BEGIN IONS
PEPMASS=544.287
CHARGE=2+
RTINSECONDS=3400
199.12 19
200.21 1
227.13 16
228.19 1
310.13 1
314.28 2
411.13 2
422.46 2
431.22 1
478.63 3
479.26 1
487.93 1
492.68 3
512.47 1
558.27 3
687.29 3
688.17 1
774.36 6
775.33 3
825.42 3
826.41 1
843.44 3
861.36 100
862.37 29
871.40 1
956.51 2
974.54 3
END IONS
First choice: IISSEFTYK [firm, 99%]
PTMs: none | Chemical formula: C51H78N10O16 | Calculated monoisotopic mass: 1086.5597 Da | Bond coverage: 6 of 8 | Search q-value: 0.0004 | Protein: P146 adhesin like-protein, p97 paralog (p146, Q5ZZM3) | Location: 742-750 | Protein's organism: Mesomycoplasma hyopneumoniae | Precursor neutral mass: 1086.559 Da
Matched peaks: 199.12 = a2; 227.13 = b2; 310.13 = y2; 478.63 = y8-H2O(2+); 558.27 = y4; 687.29 = y5; 688.17 = y5 13C; 774.36 = y6; 775.33 = y6 13C; 843.44 = y7-H2O; 861.36 = y7; 862.37 = y7 13C; 974.54 = y8

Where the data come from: Species listed for the study: Mesomycoplasma hyopneumoniae 232 and Mycoplasma feriruminatoris. Sample details: strain: 232; material: cells; medium: Hayflick medium without glucose with 0.5% sodium pyruvate; time: 48 h growth. Peptides were generated by digestion with trypsin. Acquired on LTQ Orbitrap Velos with CID. MS2 resolution: low (0.5 m/z tolerance).